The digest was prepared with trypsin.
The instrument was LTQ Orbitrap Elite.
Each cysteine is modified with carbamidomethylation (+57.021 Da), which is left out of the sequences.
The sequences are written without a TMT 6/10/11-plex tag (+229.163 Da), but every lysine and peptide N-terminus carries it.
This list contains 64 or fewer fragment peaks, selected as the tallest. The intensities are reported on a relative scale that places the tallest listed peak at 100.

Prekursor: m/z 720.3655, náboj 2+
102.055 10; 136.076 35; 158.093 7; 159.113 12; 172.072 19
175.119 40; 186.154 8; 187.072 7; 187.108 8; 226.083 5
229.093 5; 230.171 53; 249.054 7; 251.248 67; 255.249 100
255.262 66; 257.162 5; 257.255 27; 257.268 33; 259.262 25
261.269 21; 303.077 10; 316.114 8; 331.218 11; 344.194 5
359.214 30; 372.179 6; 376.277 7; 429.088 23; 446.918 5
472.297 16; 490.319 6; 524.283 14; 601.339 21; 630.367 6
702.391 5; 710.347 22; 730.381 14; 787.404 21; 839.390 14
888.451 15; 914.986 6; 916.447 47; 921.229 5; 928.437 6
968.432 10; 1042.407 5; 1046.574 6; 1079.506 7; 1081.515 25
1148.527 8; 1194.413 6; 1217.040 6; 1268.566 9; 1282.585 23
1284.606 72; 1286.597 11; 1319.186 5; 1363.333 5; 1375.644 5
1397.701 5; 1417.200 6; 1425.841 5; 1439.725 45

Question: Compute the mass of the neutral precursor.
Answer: Result 1438.716 Da; calc: (m/z − 1.00728) × 2.

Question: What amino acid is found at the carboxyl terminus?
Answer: Arginine, written R.

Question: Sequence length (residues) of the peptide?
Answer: The peptide has 10 residues.

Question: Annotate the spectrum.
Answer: 230.171 -> tag ion, 916.447 -> b(6), 1439.725 -> p, 175.119 -> y(1), 136.076 -> imm(Y), 359.214 -> b(1), 1081.515 -> y(9), 710.347 -> y(6), 601.339 -> b(3), 787.404 -> b(5), 472.297 -> b(2), 888.451 -> a(6), 524.283 -> y(4), 839.390 -> y(7), 730.381 -> b(4), 331.218 -> a(1), 102.055 -> imm(E), 968.432 -> y(8), 316.114 -> EEG internal, 1148.527 -> b(8)-18, 1079.506 -> b(7), 158.093 -> y(1)-17, 372.179 -> LEE internal, 257.162 -> y(2)-17, 702.391 -> a(4), 344.194 -> y(3)-17

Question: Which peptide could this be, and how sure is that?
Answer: ELEEGEYSVR
Confidence: secure, 99%

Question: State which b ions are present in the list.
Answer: b1, b2, b3, b4, b5, b6 and b7.

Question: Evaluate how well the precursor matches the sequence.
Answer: Calc. m/z 720.3644, error +1.5 ppm.

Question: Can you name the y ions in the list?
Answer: y1, y4, y6, y7, y8 and y9.